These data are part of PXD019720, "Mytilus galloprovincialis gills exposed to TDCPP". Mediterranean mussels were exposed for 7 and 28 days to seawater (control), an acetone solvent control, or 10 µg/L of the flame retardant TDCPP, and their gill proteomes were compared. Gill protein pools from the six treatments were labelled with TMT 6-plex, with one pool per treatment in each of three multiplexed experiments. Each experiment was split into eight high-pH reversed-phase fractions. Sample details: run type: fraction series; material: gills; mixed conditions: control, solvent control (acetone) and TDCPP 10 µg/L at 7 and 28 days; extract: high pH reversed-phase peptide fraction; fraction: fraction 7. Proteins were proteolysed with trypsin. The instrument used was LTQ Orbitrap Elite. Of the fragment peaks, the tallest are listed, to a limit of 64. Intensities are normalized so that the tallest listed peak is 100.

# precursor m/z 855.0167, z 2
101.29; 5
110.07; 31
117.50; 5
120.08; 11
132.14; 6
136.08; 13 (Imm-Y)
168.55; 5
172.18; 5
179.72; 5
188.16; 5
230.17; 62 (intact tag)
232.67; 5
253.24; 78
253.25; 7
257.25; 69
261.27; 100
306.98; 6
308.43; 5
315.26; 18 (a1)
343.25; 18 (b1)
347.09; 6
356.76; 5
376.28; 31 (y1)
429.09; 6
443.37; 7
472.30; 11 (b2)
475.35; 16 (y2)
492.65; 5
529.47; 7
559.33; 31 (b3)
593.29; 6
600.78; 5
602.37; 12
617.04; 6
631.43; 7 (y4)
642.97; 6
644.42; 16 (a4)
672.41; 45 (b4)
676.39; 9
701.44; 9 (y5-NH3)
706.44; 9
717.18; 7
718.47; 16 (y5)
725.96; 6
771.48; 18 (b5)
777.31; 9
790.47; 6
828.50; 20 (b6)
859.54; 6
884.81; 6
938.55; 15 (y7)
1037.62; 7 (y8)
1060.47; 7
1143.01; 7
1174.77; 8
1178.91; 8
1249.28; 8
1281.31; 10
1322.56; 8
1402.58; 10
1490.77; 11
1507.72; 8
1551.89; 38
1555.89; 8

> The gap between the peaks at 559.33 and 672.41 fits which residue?
Observed 113.08, residue mass 113.08, matched to leucine or isoleucine (L/I).

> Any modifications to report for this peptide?
Yep: a TMT 6/10/11-plex tag on the N-terminus and a TMT 6/10/11-plex tag on K12.

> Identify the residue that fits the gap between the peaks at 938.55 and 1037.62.
Measured gap 99.07 versus residue mass 99.07: a match to valine (V).

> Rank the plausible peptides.
(+229.16)-LESLVGYSGVVK(+229.16), probability 99%

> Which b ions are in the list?
b1, b2, b3, b4, b5 and b6.

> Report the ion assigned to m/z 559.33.
The peak at m/z 559.33 is assigned to b3, which represents the first 3 residues (LES), charge 1+.